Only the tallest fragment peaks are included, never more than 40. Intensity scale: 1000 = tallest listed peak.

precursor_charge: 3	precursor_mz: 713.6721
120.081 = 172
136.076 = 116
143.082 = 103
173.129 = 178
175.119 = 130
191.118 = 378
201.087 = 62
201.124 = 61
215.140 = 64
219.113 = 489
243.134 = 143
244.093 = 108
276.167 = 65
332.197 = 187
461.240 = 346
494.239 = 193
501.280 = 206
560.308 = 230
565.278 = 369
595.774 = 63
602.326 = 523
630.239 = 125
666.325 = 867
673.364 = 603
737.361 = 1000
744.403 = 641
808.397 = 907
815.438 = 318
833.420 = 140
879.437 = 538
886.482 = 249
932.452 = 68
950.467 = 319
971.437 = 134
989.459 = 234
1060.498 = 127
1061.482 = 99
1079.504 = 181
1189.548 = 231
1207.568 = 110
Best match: AFIEVNEEGAEAAAATAM(ox)ATR
Assignment confidence: high, 99%
Modified residues: oxidation on M18
Elemental formula: C89H143N25O34S
Theoretical neutral mass: 2137.9950 Da
Precursor mass error: -0.2 ppm
Cleavages seen: 16 of 20
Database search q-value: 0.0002
Observed mass: 2137.994 Da
Stretches of unproven order: A1-F2, N6-E8, M18-A19
Marked peaks:
immonium F 120.08
internal-AA 143.08
y(1) 175.12
a(2) 191.12
internal-AE 201.09
internal-IE-CO 215.14
b(2) 219.11
internal-IE 243.13
internal-NE 244.09
y(2) 276.17
b(3) 332.20
b(4) 461.24
y(4) 494.24
y(5)-CH4SO 501.28
b(5) 560.31
y(5) 565.28
y(13)-NH3^2 595.77
y(6)-CH4SO 602.33
y(6) 666.33
y(7)-CH4SO 673.36
y(7) 737.36
y(8)-CH4SO 744.40
y(8) 808.40
y(9)-CH4SO 815.44
y(9) 879.44
y(10) 950.47
b(9)-H2O 971.44
b(9) 989.46
b(10) 1060.50
y(11) 1079.50
b(11) 1189.55
y(13) 1207.57

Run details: The study covers Spodoptera frugiperda and Trichoplusia ni. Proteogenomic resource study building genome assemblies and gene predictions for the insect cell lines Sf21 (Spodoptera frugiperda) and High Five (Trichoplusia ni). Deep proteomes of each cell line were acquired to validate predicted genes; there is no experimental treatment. Sample details: strain: High Five; material: cells; extract: tryptic peptides, high pH reversed-phase prefractionated; method: MaxQuant Andromeda peak list, HCD FTMS. enzyme=trypsin. These are deconvoluted peaks, so an ion of higher charge, the precursor included, can appear at its 1+ m/z.